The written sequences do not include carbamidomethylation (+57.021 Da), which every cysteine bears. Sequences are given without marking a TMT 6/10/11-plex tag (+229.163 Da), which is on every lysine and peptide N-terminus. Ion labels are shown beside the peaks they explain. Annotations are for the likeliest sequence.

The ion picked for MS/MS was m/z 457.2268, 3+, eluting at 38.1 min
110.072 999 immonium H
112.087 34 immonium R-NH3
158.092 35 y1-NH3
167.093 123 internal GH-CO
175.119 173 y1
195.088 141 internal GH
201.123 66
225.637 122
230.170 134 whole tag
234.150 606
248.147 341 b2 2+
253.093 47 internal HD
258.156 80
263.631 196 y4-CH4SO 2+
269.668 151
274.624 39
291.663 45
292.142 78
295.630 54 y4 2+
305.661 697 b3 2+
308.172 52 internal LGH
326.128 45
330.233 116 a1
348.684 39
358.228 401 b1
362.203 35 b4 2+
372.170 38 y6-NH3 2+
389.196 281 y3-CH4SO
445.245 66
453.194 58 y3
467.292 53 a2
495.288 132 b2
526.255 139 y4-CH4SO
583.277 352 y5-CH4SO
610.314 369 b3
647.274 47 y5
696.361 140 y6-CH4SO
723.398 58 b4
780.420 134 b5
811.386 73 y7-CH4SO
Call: QHDLGHM(+15.99)MR - possible or QHDLGHMM(+15.99)R - possible
Protein: Fibronectin (Fn1, P11276)
Position in protein: 487-495
Organism: Mus musculus
Neutral mass: 1368.659 Da

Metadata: Species sampled: Mus musculus. Recorded for this sample: material: primary lung fibroblasts; tmt channels: control, hypoosmotic, hyperosmotic, low temperature, high temperature (duplicates) mixed in one run. The digestion used trypsin. Peptides were fragmented with HCD and the spectra were recorded on Q Exactive.